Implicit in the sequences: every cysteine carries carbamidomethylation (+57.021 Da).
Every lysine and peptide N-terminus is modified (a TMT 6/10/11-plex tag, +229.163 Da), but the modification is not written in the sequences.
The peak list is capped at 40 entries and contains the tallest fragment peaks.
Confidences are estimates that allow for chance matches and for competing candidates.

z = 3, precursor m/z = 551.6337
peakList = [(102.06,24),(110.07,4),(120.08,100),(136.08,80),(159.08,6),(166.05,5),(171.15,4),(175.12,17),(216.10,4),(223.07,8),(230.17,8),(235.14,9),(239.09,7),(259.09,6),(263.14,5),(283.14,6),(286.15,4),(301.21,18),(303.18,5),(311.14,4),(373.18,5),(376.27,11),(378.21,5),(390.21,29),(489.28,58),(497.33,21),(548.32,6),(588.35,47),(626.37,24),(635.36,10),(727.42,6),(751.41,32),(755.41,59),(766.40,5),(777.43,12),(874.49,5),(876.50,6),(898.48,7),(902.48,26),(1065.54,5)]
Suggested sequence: APVEEFYVVSQR
Probability correct: 99%
Modified residues: only the fixed ones
Chemical formula: C73[13C]4H118N17[15N]O22
Monoisotopic mass: 1651.8773 Da
Precursor mass error: +1.2 ppm
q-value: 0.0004
Protein: DUF4198 domain-containing protein (DQK91_18590, A0A6P1ZCS2)
Ion assignments: 175.12 is y1, 303.18 is y2, 390.21 is y3, 489.28 is y4, 588.35 is y5, 751.41 is y6, 898.48 is y7, 301.21 is b1, 497.33 is b3, 626.37 is b4, 755.41 is b5, 902.48 is b6, 1065.54 is b7, 286.15 is y2-NH3, 373.18 is y3-NH3, 727.42 is a5, 874.49 is a6, 216.10 is int(SQ), 235.14 is int(YV-CO), 259.09 is int(EE), 263.14 is int(YV), 283.14 is int(FY-CO), 311.14 is int(FY), 102.06 is Imm-E, 120.08 is Imm-F, 136.08 is Imm-Y, 230.17 is tag ion

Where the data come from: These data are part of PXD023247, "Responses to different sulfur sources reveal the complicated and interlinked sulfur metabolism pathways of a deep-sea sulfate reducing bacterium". Derived from Oceanidesulfovibrio marinus. The sample: run type: fraction series; strain: CS1; material: cells. Enzymatic digestion was performed using trypsin. The measurements used Q Exactive Plus as the mass spectrometer and HCD for fragmentation.